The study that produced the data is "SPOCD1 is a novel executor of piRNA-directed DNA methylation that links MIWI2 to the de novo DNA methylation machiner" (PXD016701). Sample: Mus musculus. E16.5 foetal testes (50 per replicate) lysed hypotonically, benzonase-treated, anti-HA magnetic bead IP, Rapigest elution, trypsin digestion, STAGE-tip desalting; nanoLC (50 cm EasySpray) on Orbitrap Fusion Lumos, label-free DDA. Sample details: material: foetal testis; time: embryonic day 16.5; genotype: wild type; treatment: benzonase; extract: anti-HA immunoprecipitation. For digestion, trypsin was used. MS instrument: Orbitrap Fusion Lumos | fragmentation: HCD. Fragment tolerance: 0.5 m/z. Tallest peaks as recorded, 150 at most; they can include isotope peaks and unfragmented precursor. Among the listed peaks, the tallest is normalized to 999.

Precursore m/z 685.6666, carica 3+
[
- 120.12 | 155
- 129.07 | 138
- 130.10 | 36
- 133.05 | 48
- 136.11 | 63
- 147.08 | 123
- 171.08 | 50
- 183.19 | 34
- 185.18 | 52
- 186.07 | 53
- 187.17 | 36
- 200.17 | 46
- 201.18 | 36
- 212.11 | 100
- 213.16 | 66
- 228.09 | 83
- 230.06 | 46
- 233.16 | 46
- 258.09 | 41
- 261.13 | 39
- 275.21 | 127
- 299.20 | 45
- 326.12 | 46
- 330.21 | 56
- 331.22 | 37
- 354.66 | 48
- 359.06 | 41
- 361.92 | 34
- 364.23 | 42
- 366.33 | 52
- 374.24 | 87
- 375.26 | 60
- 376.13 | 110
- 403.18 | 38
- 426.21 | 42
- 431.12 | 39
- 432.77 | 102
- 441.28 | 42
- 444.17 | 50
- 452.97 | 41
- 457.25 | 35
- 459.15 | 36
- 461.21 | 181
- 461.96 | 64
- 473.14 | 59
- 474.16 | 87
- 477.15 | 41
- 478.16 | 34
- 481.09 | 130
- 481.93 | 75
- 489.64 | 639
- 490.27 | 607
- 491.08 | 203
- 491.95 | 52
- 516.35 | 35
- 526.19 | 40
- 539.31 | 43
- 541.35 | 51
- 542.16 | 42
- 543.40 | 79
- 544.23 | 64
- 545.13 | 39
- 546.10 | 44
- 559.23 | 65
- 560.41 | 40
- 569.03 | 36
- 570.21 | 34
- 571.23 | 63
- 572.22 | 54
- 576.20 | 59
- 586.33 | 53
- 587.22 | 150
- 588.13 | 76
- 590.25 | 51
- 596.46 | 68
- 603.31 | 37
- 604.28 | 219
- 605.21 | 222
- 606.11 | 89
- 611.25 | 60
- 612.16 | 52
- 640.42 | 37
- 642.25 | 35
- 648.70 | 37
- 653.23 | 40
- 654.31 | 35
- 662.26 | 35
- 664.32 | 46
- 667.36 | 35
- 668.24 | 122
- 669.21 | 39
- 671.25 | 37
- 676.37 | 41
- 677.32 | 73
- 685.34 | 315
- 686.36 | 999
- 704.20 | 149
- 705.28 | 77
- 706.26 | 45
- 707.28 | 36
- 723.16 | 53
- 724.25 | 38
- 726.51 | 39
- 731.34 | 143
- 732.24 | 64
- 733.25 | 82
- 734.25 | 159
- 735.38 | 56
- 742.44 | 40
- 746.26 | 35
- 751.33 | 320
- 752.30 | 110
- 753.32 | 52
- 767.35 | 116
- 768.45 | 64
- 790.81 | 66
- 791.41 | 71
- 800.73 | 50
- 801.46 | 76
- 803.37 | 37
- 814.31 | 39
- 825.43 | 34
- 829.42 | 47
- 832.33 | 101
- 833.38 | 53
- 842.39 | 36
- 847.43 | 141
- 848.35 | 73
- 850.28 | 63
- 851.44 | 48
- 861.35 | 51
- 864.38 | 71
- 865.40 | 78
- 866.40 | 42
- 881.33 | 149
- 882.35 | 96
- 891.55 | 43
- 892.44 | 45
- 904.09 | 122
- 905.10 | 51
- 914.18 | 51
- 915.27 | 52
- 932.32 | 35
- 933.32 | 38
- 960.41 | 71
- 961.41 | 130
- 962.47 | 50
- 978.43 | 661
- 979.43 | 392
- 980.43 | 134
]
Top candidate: C(+57.02)NTDIFIGGVPNYDDVKK (secure)
Modifications: carbamidomethylation on C1
Chemical formula: C90H139N23O30S
Matched intensity: 30%
Cleavages seen: 9 of 17
From protein: Pikachurin (Egflam, Q4VBE4)
Location: 730-747
Taxon: Mus musculus
Order not fixed by the main ion series: C1-T3, D4-F6, V10-P11, Y13-D15
Fragment assignments: 120.12 immonium F, 129.07 y1-H2O, 133.05 a1, 136.11 immonium Y, 147.08 y1, 275.21 y2, 374.24 y3, 376.13 b3, 473.14 b4-H2O, 474.16 b4-NH3, 489.64 b9²⁺, 576.20 a5, 596.46 y11²⁺, 604.28 y5 or b5, 733.25 b6-H2O, 734.25 b6-NH3, 735.38 b6-NH3 isotope, 751.33 b6, 752.30 b6 isotope, 767.35 y6, 768.45 y6 isotope, 864.38 b7, 881.33 y7, 882.35 y7 isotope, 961.41 y8-NH3 or b9-NH3, 978.43 y8 or b9